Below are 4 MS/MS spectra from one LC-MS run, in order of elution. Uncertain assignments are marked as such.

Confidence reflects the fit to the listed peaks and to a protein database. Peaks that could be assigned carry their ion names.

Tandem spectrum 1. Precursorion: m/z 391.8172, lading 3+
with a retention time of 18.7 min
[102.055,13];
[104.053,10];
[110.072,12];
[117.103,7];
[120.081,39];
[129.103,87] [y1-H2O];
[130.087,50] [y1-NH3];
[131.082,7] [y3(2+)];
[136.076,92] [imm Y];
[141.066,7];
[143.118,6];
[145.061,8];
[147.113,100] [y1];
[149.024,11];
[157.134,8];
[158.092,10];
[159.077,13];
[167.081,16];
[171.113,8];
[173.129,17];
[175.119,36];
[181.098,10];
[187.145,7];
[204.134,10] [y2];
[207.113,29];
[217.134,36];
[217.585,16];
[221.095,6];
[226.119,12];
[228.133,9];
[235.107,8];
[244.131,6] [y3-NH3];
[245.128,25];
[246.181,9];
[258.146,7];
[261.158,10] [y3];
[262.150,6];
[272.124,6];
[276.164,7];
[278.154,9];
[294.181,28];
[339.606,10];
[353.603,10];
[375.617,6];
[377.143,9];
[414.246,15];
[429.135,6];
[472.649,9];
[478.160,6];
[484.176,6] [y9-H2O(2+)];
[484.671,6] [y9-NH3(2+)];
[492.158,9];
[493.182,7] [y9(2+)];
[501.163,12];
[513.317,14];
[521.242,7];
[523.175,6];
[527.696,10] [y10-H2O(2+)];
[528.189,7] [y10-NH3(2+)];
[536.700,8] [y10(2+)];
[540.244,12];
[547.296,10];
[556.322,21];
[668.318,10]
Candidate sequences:
* TSSYSGEYGGK with a calcium ion in place of two protons (+37.947 Da); the site is not settled 0.90

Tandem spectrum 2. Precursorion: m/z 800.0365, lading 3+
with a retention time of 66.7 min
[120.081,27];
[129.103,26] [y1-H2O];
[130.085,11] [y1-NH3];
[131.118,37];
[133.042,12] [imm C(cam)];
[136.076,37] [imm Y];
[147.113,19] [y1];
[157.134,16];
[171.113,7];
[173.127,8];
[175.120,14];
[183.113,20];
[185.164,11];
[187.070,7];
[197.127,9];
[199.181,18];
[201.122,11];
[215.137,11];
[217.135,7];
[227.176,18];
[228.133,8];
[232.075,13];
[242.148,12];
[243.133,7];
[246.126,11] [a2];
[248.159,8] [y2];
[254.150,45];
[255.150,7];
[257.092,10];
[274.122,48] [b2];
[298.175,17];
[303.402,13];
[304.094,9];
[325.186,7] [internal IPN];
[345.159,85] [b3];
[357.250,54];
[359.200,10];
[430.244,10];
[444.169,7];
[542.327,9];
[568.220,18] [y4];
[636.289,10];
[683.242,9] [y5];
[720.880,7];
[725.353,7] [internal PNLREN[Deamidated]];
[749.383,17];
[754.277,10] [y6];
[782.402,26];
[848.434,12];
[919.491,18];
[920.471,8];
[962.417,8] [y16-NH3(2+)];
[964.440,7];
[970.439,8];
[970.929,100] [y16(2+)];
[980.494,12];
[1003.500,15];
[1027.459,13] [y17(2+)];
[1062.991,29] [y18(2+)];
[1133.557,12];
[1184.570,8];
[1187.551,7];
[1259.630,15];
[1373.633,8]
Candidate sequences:
* LC[Carbamidomethyl]AIPNLREN[Deamidated]YGELADC[Carbamidomethyl]C[Carbamidomethyl]TK 0.60
* LC[Carbamidomethyl]AIPN[Deamidated]LRENYGELADC[Carbamidomethyl]C[Carbamidomethyl]TK 0.25
* another sequence or form 0.15
The fragments leave the site open.

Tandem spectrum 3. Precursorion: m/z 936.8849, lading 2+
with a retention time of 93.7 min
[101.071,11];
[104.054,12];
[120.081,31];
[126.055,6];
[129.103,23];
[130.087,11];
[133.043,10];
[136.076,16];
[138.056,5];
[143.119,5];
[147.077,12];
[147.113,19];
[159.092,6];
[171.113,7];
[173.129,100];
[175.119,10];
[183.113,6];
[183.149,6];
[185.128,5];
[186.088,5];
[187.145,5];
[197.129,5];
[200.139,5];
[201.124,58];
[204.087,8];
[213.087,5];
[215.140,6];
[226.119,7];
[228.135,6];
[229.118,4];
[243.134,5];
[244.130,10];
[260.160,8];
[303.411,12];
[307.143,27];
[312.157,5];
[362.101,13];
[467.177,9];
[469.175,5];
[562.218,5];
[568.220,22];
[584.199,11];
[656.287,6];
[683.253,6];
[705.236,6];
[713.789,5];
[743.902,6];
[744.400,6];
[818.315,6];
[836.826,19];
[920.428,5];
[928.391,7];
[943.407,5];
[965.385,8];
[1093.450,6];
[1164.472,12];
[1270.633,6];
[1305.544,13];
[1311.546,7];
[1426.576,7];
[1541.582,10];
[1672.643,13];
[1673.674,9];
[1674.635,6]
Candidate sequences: not identified

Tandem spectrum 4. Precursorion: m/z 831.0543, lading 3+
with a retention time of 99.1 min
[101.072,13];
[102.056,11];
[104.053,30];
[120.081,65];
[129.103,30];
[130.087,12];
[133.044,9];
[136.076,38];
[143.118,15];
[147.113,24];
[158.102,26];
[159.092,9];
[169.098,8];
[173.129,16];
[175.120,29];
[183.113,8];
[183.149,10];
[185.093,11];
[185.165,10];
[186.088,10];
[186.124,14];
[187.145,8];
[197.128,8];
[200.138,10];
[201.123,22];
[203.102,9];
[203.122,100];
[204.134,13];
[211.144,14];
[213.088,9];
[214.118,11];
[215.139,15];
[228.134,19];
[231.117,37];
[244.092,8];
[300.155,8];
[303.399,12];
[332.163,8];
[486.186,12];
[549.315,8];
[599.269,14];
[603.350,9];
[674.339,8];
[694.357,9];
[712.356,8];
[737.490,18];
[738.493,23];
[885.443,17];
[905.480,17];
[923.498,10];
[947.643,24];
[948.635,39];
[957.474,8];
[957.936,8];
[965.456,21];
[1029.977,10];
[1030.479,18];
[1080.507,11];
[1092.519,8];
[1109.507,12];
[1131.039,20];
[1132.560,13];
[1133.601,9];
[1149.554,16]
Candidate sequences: none found

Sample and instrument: Organisms in this study: Homo sapiens and Mus musculus. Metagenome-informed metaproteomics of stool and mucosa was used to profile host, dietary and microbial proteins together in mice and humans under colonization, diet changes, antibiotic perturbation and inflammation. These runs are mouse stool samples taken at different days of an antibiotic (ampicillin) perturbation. Enzymatic digestion was performed using trypsin. For these spectra the fragmentation method was HCD.